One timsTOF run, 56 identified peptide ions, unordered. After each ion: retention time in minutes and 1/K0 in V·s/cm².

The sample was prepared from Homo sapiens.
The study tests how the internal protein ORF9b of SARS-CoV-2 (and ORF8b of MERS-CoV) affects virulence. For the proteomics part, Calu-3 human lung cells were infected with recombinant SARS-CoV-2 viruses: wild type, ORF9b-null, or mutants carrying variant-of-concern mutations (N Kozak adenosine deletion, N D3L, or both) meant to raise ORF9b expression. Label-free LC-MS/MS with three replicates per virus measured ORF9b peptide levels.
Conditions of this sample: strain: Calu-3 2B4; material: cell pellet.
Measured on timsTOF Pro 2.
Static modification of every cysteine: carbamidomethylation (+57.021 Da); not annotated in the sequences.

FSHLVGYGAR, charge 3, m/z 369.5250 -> 1/K0 0.742, RT 18.8 min
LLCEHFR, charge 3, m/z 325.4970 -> 1/K0 0.689, RT 17.9 min
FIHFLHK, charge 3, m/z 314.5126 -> 1/K0 0.689, RT 18.7 min
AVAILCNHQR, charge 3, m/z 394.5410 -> 1/K0 0.738, RT 14.6 min
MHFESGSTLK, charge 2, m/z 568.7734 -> 1/K0 0.889, RT 16.2 min
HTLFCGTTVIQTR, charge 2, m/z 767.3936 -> 1/K0 1.050, RT 29.0 min
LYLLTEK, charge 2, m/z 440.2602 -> 1/K0 0.812, RT 30.8 min
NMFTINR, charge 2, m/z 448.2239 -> 1/K0 0.799, RT 26.3 min
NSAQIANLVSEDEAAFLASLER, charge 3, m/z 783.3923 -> 1/K0 1.018, RT 55.1 min
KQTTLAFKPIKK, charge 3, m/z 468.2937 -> 1/K0 0.796, RT 12.3 min
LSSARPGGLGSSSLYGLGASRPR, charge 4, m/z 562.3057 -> 1/K0 0.898, RT 28.3 min
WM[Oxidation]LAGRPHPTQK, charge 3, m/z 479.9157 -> 1/K0 0.806, RT 14.2 min
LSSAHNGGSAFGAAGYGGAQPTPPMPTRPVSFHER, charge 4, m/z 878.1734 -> 1/K0 1.059, RT 32.1 min
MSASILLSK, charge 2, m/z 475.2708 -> 1/K0 0.828, RT 31.0 min
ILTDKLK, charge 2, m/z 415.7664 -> 1/K0 0.796, RT 15.9 min
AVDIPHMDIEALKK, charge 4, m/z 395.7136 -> 1/K0 0.747, RT 35.4 min
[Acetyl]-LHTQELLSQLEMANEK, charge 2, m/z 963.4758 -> 1/K0 1.182, RT 36.7 min
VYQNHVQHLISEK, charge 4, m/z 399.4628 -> 1/K0 0.747, RT 16.1 min
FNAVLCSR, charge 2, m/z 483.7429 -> 1/K0 0.828, RT 22.3 min
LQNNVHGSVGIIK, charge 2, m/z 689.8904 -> 1/K0 0.953, RT 19.9 min
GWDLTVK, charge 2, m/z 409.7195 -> 1/K0 0.774, RT 30.4 min
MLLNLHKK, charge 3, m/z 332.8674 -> 1/K0 0.676, RT 13.5 min
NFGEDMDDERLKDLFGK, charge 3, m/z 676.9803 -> 1/K0 0.918, RT 40.0 min
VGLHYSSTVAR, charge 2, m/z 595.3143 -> 1/K0 0.898, RT 17.1 min
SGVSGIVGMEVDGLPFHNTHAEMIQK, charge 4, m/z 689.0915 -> 1/K0 0.985, RT 42.0 min
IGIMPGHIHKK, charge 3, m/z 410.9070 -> 1/K0 0.731, RT 11.1 min
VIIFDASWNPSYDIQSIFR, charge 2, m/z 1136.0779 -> 1/K0 1.278, RT 55.8 min
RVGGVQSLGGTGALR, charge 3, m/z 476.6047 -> 1/K0 0.842, RT 21.5 min
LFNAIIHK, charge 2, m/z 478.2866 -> 1/K0 0.854, RT 25.2 min
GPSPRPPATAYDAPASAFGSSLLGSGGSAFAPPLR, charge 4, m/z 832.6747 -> 1/K0 1.162, RT 47.2 min
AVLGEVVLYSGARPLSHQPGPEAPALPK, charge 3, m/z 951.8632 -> 1/K0 1.098, RT 40.1 min
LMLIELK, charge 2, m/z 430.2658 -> 1/K0 0.829, RT 40.3 min
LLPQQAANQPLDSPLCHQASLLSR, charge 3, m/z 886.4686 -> 1/K0 1.020, RT 40.0 min
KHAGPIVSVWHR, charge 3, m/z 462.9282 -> 1/K0 0.802, RT 15.5 min
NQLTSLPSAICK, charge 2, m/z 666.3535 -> 1/K0 0.981, RT 33.0 min
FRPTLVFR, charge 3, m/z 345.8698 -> 1/K0 0.683, RT 30.2 min
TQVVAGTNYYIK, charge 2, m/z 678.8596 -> 1/K0 0.976, RT 28.0 min
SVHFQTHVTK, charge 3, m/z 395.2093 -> 1/K0 0.726, RT 10.4 min
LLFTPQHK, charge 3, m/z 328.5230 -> 1/K0 0.699, RT 19.4 min
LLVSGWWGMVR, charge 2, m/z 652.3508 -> 1/K0 0.944, RT 48.6 min
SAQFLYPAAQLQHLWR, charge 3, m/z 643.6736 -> 1/K0 0.941, RT 45.9 min
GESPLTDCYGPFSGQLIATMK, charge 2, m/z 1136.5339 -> 1/K0 1.284, RT 47.9 min
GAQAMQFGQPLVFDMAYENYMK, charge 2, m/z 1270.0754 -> 1/K0 1.322, RT 51.6 min
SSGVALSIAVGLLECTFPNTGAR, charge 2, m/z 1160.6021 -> 1/K0 1.288, RT 55.3 min
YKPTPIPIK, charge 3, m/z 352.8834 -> 1/K0 0.750, RT 20.5 min
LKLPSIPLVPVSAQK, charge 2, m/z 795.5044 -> 1/K0 1.122, RT 43.5 min
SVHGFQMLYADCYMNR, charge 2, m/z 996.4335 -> 1/K0 1.170, RT 38.4 min
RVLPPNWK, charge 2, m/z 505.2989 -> 1/K0 0.880, RT 19.5 min
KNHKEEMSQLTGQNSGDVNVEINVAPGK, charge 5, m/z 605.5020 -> 1/K0 0.906, RT 28.4 min
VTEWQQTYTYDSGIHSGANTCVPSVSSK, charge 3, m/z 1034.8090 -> 1/K0 1.077, RT 35.1 min
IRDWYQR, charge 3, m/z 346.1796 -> 1/K0 0.690, RT 16.1 min
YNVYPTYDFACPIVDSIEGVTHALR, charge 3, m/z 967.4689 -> 1/K0 1.087, RT 54.4 min
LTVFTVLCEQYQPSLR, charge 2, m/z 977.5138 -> 1/K0 1.175, RT 48.2 min
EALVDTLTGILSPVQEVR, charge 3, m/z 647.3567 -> 1/K0 0.941, RT 52.5 min
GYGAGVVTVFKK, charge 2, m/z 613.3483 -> 1/K0 0.961, RT 27.0 min
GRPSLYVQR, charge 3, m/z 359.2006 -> 1/K0 0.696, RT 14.3 min